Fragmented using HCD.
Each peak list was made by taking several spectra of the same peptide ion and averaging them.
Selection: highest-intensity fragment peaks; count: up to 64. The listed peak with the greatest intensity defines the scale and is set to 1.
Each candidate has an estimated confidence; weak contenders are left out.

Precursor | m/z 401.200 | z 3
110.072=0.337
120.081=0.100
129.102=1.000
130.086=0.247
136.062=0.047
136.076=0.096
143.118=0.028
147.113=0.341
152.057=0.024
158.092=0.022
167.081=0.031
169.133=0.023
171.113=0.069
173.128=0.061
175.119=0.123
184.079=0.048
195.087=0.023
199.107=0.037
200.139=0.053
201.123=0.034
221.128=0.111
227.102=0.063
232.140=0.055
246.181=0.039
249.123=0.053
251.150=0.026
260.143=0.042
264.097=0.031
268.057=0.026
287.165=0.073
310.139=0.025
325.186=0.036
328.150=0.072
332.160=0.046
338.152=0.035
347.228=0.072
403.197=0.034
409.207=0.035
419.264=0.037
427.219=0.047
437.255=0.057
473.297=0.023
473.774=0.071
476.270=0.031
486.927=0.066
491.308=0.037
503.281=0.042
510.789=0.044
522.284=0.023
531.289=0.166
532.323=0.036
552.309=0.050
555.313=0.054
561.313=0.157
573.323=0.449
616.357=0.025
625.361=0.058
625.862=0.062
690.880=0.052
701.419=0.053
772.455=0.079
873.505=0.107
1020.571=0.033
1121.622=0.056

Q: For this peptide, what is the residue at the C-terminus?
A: Residue: lysine (K).

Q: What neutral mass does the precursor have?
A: Multiplying (m/z − 1.00728) by 3 gives a neutral mass of 1200.578 Da.

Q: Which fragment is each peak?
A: 120.081: immonium F, 129.102: y1-H2O, 130.086: y1-NH3, 147.113: y1, 246.181: y2, 287.165: y5(2+), 310.139: int. PET-H2O, 328.150: int. PET, 332.160: b3-H3PO4, 347.228: y3, 403.197: b4-H3PO4, 427.219: int. PETV, 437.255: y8(2+), 476.270: y4, 510.789: y9(2+), 531.289: b5-H3PO4, 555.313: y5-H2O, 573.323: y5, 701.419: y6, 772.455: y7, 873.505: y8, 1020.571: y9

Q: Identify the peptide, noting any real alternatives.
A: T(+79.97)FTAKPETVK
P(correct): 99%

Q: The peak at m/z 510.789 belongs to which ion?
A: That's y9(2+) at m/z 510.789, in other words the last 9 residues (FTAKPETVK), charge 2+.

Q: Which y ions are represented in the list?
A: y1, y2, y3, y4, y5, y6, y7, y8 and y9.